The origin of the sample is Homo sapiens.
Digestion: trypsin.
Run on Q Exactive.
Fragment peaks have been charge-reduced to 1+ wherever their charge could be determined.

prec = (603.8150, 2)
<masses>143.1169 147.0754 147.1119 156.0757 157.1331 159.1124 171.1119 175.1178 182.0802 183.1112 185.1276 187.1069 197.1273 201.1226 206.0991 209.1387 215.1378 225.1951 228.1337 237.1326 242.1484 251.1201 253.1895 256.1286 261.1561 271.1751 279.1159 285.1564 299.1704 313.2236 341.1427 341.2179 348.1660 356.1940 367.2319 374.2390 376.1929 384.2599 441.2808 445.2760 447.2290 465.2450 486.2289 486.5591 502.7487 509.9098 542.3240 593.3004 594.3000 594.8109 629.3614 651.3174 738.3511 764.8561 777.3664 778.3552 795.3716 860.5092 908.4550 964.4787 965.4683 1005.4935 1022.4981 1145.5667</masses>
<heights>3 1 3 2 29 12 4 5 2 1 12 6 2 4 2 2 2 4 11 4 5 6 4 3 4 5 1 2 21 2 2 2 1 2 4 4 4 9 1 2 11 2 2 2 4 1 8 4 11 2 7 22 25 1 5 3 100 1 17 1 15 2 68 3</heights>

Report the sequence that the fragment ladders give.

The precursor ion (m/z 603.8150, charge 2+) has a neutral mass of 1205.615 Da.

y-ion series, C-terminus onward, starting at 19.018 (water plus a proton):
y1 175.1178: +156.1000 = R
y3 376.1929: +201.0751 = tentatively N + S, order unknown
y4 447.2290: +71.0361 = A
y5 594.3000: +147.0710 = F
y6 651.3174: +57.0174 = G
y7 738.3511: +87.0337 = S
y8 795.3716: +57.0205 = G
y9 908.4550: +113.0834 = L/I
y10 965.4683: +57.0133 = G
y11 1022.4981: +57.0298 = G
Delta (MH+ - last y): 184.12 = tentatively A + L/I, order unknown

b ions read from the N-terminal end; the starting point is a proton (1.007):
b2 185.1276: +184.1203 = tentatively A + L/I, order unknown
b3 242.1484: +57.0208 = G
b4 299.1704: +57.0220 = G

That gives <gap 184.1203>GGLGSGFA<gap 201.0751>R; these steps do not settle the rest. L is written for L/I.

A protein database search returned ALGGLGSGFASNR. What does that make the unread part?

AL accounts for the 184.1203 gap (calc. 184.121).
SN accounts for the 201.0751 gap (calc. 201.075).
Peptide mass: 1205.615 Da (calculated).

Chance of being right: 0.99
Peaks accounted for: 143.1169 (int. LG-CO); 157.1331 (a2); 171.1119 (int. LG); 175.1178 (y1); 185.1276 (b2); 228.1337 (int. LGG); 242.1484 (b3); 271.1751 (a4); 285.1564 (int. GGLG); 299.1704 (b4); 341.2179 (int. LGGL); 376.1929 (y3); 447.2290 (y4); 502.7487 (y11-H2O^2); 594.3000 (y5); 594.8109 (p-H2O^2); 651.3174 (y6); 738.3511 (y7); 777.3664 (y8-H2O); 795.3716 (y8); 908.4550 (y9); 965.4683 (y10); 1022.4981 (y11)